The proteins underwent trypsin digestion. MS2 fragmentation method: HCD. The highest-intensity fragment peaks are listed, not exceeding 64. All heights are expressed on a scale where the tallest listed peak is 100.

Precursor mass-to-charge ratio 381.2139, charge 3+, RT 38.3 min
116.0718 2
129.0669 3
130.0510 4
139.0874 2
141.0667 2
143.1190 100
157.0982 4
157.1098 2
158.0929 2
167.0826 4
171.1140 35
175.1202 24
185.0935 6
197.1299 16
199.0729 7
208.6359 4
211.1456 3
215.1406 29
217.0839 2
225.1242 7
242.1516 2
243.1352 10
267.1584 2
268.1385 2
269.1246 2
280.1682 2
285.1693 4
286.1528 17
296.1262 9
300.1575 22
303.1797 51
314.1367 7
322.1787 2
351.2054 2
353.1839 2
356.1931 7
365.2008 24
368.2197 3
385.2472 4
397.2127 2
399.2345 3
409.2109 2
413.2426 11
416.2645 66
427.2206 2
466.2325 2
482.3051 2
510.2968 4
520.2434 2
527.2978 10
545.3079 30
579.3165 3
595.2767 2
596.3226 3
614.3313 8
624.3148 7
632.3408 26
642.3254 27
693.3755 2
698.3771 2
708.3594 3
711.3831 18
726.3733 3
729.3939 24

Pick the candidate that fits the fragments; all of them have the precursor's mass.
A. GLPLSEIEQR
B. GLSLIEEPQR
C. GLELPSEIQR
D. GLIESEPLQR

C - GLELPSEIQR.

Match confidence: 99%
Fragment annotation:
143.1190  a2+
416.2645  y3+
303.1797  y2+
171.1140  b2+
545.3079  y4+
215.1406  int LE-CO
632.3408  y5+
365.2008  y6++
729.3939  y6+
175.1202  y1+
300.1575  b3+
711.3831  y6-H2O+
286.1528  y2-NH3+
413.2426  b4+
527.2978  y4-H2O+
243.1352  int LE
296.1262  int PSE-H2O
614.3313  y5-H2O+
356.1931  y6-H2O++
225.1242  int LE-H2O
314.1367  int PSE
199.0729  int SE-H2O
185.0935  int PS
167.0826  int PS-H2O
208.6359  y3++
157.0982  int PS-CO
285.1693  y2-H2O+
510.2968  b5+
385.2472  a4+
726.3733  b7+
579.3165  b6-H2O+
399.2345  y3-NH3+
211.1456  int LP
708.3594  b7-H2O+
242.1516  int IQ
427.2206  int ELPS
157.1098  y1-H2O+
158.0929  y1-NH3+
698.3771  a7+
217.0839  int SE